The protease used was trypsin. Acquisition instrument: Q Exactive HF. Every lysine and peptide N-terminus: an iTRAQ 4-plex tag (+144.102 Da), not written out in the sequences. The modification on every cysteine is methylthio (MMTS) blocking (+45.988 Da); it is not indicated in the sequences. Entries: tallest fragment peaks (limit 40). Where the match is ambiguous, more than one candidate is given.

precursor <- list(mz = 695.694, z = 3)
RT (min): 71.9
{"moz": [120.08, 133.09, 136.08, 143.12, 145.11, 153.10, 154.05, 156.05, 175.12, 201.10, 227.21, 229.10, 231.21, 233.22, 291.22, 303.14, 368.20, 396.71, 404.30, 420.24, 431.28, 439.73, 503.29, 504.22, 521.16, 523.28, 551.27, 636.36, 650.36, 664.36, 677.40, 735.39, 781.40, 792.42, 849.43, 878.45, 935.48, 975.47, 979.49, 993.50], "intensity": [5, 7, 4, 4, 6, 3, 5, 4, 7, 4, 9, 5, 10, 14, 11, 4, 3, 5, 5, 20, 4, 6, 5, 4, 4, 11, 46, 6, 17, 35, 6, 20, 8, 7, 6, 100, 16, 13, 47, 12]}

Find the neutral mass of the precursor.
Applying (m/z − 1.00728) × 3 yields 2084.060 Da.

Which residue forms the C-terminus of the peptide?
Arginine (R)

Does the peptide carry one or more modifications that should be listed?
None to report.

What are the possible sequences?
AFGMIAGGSGITPMFQVTR [0.99]

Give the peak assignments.
175.12 (y_1), 503.29 (y_4), 650.36 (y_5), 781.40 (y_6), 878.45 (y_7), 439.73 (y_7^2), 979.49 (y_8), 935.48 (y_18^2), 420.24 (b_3), 551.27 (b_4), 664.36 (b_5), 735.39 (b_6), 792.42 (b_7), 849.43 (b_8), 993.50 (b_10), 975.47 (b_10-H2O), 523.28 (a_4), 636.36 (a_5), 201.10 (int. PM-CO), 229.10 (int. PM), 504.22 (int. PMFQ), 120.08 (F immonium), 145.11 (tag ion)

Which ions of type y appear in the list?
y1, y4, y5, y6, y7, y8 and y18.

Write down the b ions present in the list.
b3, b4, b5, b6, b7, b8 and b10.

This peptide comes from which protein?
NADH-cytochrome b5 reductase (TRITD_1Av1G184140, A0A9R0QFD7, Triticum turgidum), residues 153 to 171; it is shared, with other genes numbering 2.

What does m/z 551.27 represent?
The signal at m/z 551.27 corresponds to b_4, namely the first 4 residues (AFGM), charge 1+.